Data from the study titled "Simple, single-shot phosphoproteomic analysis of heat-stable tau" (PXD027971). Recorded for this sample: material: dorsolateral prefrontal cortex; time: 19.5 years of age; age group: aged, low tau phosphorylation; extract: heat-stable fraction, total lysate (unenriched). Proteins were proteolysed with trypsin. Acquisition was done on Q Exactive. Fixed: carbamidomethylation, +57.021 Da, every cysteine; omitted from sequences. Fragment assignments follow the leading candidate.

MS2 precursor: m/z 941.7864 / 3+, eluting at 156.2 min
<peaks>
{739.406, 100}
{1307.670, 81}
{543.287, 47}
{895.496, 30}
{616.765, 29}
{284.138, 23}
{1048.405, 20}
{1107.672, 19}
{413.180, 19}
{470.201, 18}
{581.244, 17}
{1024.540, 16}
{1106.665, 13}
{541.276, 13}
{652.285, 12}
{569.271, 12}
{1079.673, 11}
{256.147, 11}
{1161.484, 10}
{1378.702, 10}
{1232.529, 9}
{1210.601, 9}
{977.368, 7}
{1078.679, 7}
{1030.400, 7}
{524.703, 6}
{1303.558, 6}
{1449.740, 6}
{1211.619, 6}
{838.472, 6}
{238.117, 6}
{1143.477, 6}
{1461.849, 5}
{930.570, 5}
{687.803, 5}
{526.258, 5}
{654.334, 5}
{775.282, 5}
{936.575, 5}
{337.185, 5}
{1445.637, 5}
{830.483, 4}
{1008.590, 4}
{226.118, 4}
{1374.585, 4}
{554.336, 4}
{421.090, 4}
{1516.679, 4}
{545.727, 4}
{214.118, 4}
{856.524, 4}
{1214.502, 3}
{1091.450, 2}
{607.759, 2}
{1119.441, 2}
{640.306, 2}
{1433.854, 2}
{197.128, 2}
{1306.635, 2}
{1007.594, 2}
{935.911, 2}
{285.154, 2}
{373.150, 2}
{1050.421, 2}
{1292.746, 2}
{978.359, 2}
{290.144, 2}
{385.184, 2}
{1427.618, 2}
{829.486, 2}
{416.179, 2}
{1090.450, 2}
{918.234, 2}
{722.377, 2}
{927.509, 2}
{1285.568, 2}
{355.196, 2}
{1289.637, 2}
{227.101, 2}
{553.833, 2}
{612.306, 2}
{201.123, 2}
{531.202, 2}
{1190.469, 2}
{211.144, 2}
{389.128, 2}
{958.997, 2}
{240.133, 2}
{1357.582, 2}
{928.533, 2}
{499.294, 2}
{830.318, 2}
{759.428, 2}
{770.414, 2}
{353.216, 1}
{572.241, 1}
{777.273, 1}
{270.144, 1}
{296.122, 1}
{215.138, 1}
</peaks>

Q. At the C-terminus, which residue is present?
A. Arginine, written R.

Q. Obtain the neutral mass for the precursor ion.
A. That works out to 2822.337 Da: (m/z − 1.00728) × 3.

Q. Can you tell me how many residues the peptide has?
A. Number of residues: 29.

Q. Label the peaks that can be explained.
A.
| m/z | ion |
|---|---|
| 290.144 | y2 +DR |
| 543.287 | y5 +PGV |
| 739.406 | y7 +PV |
| 838.472 | y8 +V |
| 895.496 | y9 +G |
| 1024.540 | y10 +E |
| 1210.601 | y11 +W |
| 1307.670 | y12 +P |
| 654.334 | y12++ |
| 1378.702 | y13 +A |
| 1449.740 | y14 +A |
| 416.179 | b5 |
| 531.202 | b6 +D |
| 977.368 | b10 |
| 1048.405 | b11 +A |
| 1161.484 | b12 +L |
| 1232.529 | b13 +A |
| 1303.558 | b14 +A |
| 1374.585 | b15 +A |
| 1445.637 | b16 +A |
| 1516.679 | b17 +A |
| 526.258 | y5-NH3 |
| 722.377 | y7-NH3 |
| 830.318 | b9-H2O |
| 1030.400 | b11-H2O |
| 1143.477 | b12-H2O |
| 1214.502 | b13-H2O |
| 1285.568 | b14-H2O |
| 1427.618 | b16-H2O |
| 197.128 | internal VP |
| 214.118 | internal AAA |
| 240.133 | internal AAP |
| 284.138 | internal PW |
| 285.154 | internal AAAA |
| 353.216 | internal GVPV |
| 373.150 | internal WEG |
| 389.128 | internal SGED |
| 413.180 | internal PWE |
| 470.201 | internal PWEG |
| 569.271 | internal PWEGV |

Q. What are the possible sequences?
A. AASGEDSTEEALAAAAAPWEGVPVPGVDR [0.99]

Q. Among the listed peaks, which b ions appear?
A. b5, b6, b10, b11, b12, b13, b14, b15, b16 and b17.